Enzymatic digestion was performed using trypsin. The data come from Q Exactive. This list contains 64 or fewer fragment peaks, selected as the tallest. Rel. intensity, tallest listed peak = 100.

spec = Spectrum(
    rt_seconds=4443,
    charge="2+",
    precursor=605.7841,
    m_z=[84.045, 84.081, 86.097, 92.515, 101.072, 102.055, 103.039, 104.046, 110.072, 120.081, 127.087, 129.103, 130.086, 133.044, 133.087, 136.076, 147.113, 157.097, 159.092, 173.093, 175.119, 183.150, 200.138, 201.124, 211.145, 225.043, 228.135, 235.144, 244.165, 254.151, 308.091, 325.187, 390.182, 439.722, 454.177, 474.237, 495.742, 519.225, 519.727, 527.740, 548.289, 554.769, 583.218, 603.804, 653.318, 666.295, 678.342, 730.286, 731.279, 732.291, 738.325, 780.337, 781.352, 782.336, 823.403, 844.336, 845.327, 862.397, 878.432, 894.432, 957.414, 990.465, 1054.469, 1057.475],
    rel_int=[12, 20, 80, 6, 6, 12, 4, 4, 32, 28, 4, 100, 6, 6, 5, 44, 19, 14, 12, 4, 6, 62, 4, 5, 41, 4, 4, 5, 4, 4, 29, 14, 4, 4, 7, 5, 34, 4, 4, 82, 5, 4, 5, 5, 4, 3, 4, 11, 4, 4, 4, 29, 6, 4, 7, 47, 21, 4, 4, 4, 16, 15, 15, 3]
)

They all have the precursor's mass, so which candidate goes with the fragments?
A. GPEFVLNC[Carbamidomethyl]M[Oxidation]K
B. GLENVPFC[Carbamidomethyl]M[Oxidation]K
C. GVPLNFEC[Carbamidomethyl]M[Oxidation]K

GVPLNFEC[Carbamidomethyl]M[Oxidation]K, labeled C.

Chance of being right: 99%
Fragment matches: 147.113 [y1] | 454.177 [y3] | 583.218 [y4] | 730.286 [y5] | 844.336 [y6] | 957.414 [y7] | 1054.469 [y8] | 527.740 [y8^2+] | 157.097 [b2] | 254.151 [b3] | 130.086 [y1-NH3] | 390.182 [y3-CH4SO] | 666.295 [y5-CH4SO] | 780.337 [y6-CH4SO] | 990.465 [y8-CH4SO] | 495.742 [y8-CH4SO^2+] | 519.225 [y8-NH3^2+] | 129.103 [a2] | 183.150 [internal PL-CO] | 200.138 [internal LN-CO] | 211.145 [internal PL] | 228.135 [internal LN] | 325.187 [internal PLN] | 84.045 [immonium E-H2O] | 84.081 [immonium K-NH3] | 86.097 [immonium L/I] | 102.055 [immonium E] | 120.081 [immonium F] | 133.044 [immonium C(cam)] | 519.727 [y8-NH3^2+ M+1]